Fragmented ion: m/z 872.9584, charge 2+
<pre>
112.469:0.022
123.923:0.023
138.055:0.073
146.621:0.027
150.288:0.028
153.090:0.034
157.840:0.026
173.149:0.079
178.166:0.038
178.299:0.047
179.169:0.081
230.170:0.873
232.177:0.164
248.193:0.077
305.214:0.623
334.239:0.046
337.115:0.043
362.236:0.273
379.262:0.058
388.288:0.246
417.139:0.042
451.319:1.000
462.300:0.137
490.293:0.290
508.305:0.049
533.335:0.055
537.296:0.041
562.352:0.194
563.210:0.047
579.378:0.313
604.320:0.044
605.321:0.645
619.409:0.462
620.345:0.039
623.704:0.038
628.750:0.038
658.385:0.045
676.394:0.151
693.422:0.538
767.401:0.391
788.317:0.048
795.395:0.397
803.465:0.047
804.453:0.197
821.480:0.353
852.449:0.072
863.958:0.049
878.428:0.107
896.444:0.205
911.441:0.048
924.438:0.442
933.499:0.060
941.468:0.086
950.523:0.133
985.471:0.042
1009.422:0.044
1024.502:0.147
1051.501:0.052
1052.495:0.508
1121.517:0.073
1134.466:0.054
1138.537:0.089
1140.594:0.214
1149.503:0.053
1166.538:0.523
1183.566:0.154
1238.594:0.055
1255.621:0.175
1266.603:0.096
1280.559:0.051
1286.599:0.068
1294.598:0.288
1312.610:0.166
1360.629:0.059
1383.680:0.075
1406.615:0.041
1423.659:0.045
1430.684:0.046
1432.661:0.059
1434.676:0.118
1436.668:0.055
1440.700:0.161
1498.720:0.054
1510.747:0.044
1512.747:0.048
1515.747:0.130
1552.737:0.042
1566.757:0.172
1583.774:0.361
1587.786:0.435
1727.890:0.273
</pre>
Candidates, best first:
- (tmtpro)-GQDW(kyn)EQNQK(tmtpro) (prob. 0.90)
Theoretical neutral mass: 1743.9037 Da; Mass error: -0.8 ppm; Intensity explained: 59%; Cleavages seen: 8 of 8; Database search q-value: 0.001; Species: Mus musculus; Precursor neutral mass: 1743.902 Da; Order taken from the database: none
Fragment assignments:
y1	451.319
b3	605.321
tag ion	305.214
y3	693.422
b7	1166.538
b6	1052.495
b5	924.438
b4	795.395
a4	767.401
y4	821.480
y2	579.378
b2	490.293
b8	1294.598
b1	362.236
y6	1140.594
a5	896.444
y4-17	804.453
y2-17	562.352
y7	1255.621
y3-17	676.394
a6	1024.502
a2	462.300
y5	950.523
a8	1266.603
a7	1138.537
y8	1383.680
y5-17	933.499
y7-17	1238.594
b7-17	1149.503
precursor-18^2	863.958
y4-18	803.465
internal QDW(kyn)E	563.210
a1	334.239

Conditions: Origin (species): Mus musculus. Recorded for this sample: strain: C57BL/6J; genotype: wild type; mixed in run: ages 6, 15, 24 and 30 months. The digestion used trypsin. These spectra were measured on Orbitrap Fusion Lumos.